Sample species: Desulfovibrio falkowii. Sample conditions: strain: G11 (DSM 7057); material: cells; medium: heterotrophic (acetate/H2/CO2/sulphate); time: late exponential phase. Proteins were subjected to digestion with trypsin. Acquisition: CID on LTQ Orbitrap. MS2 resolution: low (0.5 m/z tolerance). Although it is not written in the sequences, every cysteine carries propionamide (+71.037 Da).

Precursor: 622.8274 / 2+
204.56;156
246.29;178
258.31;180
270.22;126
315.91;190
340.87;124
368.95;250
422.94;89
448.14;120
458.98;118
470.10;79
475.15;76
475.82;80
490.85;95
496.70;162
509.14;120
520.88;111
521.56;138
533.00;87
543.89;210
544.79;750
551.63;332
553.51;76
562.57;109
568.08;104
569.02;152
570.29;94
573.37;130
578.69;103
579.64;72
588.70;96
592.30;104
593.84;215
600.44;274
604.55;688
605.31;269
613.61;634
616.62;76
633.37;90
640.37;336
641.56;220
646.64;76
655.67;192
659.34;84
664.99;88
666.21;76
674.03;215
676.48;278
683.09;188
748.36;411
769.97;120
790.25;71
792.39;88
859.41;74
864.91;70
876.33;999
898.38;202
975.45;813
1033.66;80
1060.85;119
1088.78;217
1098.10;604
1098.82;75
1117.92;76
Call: GVIVQDASQAEK
Reliability: firm, 99%
Error: -0.5 ppm
Matched intensity: 34%
Source protein: Dihydrodipicolinate reductase (Defa_22070, A0ABQ0EA83)
Position in protein: 36-47
Species: Desulfovibrio falkowii
Observed mass: 1243.640 Da
Marked peaks: 876.33 y8; 975.45 y9; 544.79 y10 2+; 613.61 precursor-H2O 2+; 748.36 y7; 368.95 b4; 898.38 b9; 270.22 b3; 633.37 y6; 475.15 y4; 859.41 y8-NH3